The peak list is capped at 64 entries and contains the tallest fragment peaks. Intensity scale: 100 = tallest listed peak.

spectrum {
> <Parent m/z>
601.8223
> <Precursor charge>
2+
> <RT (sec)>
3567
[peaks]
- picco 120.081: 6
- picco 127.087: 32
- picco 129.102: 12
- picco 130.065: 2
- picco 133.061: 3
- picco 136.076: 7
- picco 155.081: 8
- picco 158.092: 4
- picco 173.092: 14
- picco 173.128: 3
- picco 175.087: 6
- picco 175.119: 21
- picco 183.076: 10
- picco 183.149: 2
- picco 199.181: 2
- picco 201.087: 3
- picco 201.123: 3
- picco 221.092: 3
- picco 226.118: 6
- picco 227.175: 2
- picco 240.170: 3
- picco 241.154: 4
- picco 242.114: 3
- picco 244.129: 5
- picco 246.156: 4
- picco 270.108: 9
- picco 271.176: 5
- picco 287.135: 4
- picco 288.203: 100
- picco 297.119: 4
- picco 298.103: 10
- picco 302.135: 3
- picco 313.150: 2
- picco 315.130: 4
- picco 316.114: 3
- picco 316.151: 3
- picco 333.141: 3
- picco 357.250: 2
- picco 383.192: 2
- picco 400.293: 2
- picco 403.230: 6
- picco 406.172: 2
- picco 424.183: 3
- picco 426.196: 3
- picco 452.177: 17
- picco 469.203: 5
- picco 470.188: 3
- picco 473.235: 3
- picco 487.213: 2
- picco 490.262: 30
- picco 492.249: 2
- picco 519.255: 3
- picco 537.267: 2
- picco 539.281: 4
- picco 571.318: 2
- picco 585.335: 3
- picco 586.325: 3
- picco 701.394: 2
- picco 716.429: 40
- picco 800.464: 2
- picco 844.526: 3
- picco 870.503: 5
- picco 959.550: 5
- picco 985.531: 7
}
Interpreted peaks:
158.09: y1-NH3
173.09: a2
173.13: int. LS-CO
175.12: y1
183.08: b2-H2O
199.18: int. IL-CO
201.09: b2
201.12: int. LS
227.18: int. IL
271.18: y2-NH3
287.14: int. DK[Carbamyl]
288.20: y2
298.10: b3-H2O
316.11: b3
316.15: int. LSD
403.23: y3
469.20: b4-H2O
470.19: b4-NH3
473.24: y4-NH3
487.21: b4
490.26: y4
585.34: y5-H2O
586.33: y5-NH3
716.43: y6
870.50: y7-NH3
985.53: y8-NH3
Rank 1: EADK[Carbamyl]ILSDLR [probable]
Elemental formula: C50H87N15O19 | Calculated monoisotopic mass: 1201.6303 Da | Error: -0.2 ppm | Matched intensity: 61% | Cleavages seen: 7 of 9 | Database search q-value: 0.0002 | Protein match: Thop1 protein (PTSG_13259, F2UG91) | Location: 102-111

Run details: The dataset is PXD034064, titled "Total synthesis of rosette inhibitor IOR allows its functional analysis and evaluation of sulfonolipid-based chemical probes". The study examines the function and protein binding partners of the bacterial sulfonolipid IOR-1A, an inhibitor of rosette formation in the choanoflagellate Salpingoeca rosetta. Synthetic photoaffinity IOR probes were applied to live cells or lysates of S. rosetta and of the bacteria Algoriphagus machipongonensis and Echinicola pacifica. After UV crosslinking, probe-bound proteins were enriched and identified by chemical proteomics. The protease here was trypsin.